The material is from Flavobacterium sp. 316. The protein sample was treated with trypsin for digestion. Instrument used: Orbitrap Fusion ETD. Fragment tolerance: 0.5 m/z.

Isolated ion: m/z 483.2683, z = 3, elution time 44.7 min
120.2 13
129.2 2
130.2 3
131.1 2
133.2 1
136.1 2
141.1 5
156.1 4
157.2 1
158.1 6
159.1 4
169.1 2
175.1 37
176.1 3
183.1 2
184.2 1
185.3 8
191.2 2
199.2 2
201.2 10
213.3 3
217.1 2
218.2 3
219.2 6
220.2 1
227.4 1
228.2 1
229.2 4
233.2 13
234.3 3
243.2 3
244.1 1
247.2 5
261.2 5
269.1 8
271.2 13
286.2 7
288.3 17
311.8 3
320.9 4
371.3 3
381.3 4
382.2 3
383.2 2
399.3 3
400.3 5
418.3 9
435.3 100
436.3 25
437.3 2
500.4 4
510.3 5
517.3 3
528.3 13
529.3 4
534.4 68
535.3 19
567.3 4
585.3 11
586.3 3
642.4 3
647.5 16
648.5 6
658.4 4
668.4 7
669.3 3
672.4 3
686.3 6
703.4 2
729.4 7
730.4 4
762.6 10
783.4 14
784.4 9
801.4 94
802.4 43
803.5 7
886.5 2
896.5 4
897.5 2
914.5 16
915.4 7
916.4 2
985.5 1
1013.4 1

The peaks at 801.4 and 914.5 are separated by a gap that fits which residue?
Spacing 113.1 -> leucine or isoleucine (L/I), residue mass 113.1.

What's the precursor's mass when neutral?
1446.783 Da, from (m/z − 1.00728) × 3.

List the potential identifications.
ERIEGTDLVFLR - 0.99

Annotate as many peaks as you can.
{"immonium F": 120.2, "y1-NH3": 158.1, "y1": 175.1, "y2-NH3": 271.2, "b2": 286.2, "y2": 288.3, "a3": 371.3, "b3-H2O": 381.3, "b3": 399.3, "y3-NH3": 418.3, "y3": 435.3, "y3 13C": 436.3, "b4-H2O": 510.3, "b4": 528.3, "b4 13C": 529.3, "y4": 534.4, "y4 13C": 535.3, "b5-H2O": 567.3, "b5": 585.3, "b5 13C": 586.3, "y5": 647.5, "y5 13C": 648.5, "b6-H2O": 668.4, "b6": 686.3, "y6": 762.6, "b7-H2O": 783.4, "b7-H2O 13C": 784.4, "b7": 801.4, "b7 13C": 802.4, "b8-H2O": 896.5, "b8": 914.5, "b8 13C": 915.4}

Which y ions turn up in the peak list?
y1, y2, y3, y4, y5 and y6.